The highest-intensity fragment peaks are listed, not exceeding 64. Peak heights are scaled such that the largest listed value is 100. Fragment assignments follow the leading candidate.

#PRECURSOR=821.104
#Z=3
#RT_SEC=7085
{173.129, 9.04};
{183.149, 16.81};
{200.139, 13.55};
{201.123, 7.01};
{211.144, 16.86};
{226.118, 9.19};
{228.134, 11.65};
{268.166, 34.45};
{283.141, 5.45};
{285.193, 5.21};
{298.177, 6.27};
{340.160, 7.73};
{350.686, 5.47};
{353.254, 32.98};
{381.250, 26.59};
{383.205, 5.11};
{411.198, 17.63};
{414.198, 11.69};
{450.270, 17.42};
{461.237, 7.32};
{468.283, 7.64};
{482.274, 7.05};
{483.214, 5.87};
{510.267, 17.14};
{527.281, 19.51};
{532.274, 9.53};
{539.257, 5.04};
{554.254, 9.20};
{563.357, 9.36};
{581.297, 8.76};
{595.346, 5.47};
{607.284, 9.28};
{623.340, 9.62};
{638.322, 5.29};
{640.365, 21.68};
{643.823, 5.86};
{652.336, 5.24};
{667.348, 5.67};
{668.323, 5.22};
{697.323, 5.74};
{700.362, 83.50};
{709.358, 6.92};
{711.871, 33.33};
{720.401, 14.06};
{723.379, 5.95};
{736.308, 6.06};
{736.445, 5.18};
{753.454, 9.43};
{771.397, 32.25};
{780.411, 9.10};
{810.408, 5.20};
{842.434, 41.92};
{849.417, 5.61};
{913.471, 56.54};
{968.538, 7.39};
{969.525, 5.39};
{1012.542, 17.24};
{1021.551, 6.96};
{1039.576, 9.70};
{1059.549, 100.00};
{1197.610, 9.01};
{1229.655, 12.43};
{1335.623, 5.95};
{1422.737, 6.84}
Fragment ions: y_5 461.237; y_6 +A 532.274; y_8 +PA 700.362; y_8²⁺ 350.686; y_9 +A 771.397; y_10 +A 842.434; y_11 +A 913.471; y_12 +V 1012.542; y_15 +GGA 1197.610; y_18 +PGA 1422.737; y_18²⁺ 711.871; b_2 +NI 228.134; b_4 +AD 414.198; b_5 +L 527.281; b_6 +I 640.365; b_7 +L 753.454; b_10 +SAG 968.538; b_11 +A 1039.576; y_2-NH3 201.123; b_6-NH3 623.340; a_2 200.139; GAP internal 226.118; GAPG internal 283.141; PGAGG internal 340.160; PGAGGA internal 411.198
Possible identities:
  NIADLILSAGAPGAGGAVAAAPAAGGEAK | confident, 99%
Modifications: none; Theoretical neutral mass: 2460.2973 Da; Explained intensity: 49%; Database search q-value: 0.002; Species: Nematostella vectensis; Measured neutral mass: 2460.290 Da; Specificity: one end was not made by the enzyme; Order taken from the database: N1-I2, A3-D4, S8-G10, P12-A14, G15-A17, P22-A23, G25-K29

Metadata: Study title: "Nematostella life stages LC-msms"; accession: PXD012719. Taxonomy: Nematostella vectensis. Digested with trypsin. Spectra were acquired by HCD fragmentation; the instrument was Q Exactive.